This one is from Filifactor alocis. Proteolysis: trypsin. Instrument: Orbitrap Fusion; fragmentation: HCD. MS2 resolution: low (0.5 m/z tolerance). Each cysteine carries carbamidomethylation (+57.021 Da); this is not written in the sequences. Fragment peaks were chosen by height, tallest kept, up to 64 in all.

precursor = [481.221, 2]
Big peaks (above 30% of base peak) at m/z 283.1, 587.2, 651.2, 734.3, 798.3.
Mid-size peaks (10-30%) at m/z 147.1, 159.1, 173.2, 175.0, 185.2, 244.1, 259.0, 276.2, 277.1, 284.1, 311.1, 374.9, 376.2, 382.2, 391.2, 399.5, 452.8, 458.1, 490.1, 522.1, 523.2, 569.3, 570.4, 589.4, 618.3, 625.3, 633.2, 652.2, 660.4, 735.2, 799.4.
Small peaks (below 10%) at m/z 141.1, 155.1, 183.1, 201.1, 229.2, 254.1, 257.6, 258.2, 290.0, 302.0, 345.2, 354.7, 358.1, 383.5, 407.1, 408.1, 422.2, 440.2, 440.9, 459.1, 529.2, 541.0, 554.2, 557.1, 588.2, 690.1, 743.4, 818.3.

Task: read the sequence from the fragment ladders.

For precursor m/z 481.221 and charge 2+: neutral mass 960.427 Da.

y ladder, read from the C-terminal end, beginning with water plus a proton (19.018):
y1 147.1: +128.1 = K/Q
y2 276.2: +129.1 = E
y4 522.1: +245.9 = a gap (could be D + M, or F + V, or M(+15.99) + V, in either order)
y5 651.2: +129.1 = E
y6 798.3: +147.1 = F
Interval from the last y ion to the full peptide (MH+): 163.1 = Y

b ions, from the N-terminus, starting at a proton (1.007):
b2 311.1: +310.1 = a gap (could be F + Y, or M(+15.99) + Y, in either order)
b3 440.2: +129.1 = E
b4 587.2: +147.0 = perhaps F, or M(+15.99)
Delta mass, final b ion to full peptide (MH+ minus water): 356.2 = a gap (residues unknown)

Joining the ladders at b 587.2 and y 276.2: 99.0 = V

These steps get as far as YFE[147.0 Da]VE(K/Q), leaving the gaps open.

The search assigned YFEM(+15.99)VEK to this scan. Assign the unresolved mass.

147.0 = M(+15.99) (calculated 147.035)
Whole peptide: calculated 960.426 Da, measured 960.427.

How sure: 99%
Ion assignments: [(147.1, "y1"), (258.2, "y2-H2O"), (276.2, "y2"), (283.1, "a2"), (311.1, "b2"), (358.1, "y3-NH3"), (422.2, "b3-H2O"), (440.2, "b3"), (522.1, "y4"), (587.2, "b4"), (588.2, "b4 13C"), (633.2, "y5-H2O"), (651.2, "y5"), (652.2, "y5 13C"), (798.3, "y6"), (799.4, "y6 13C")]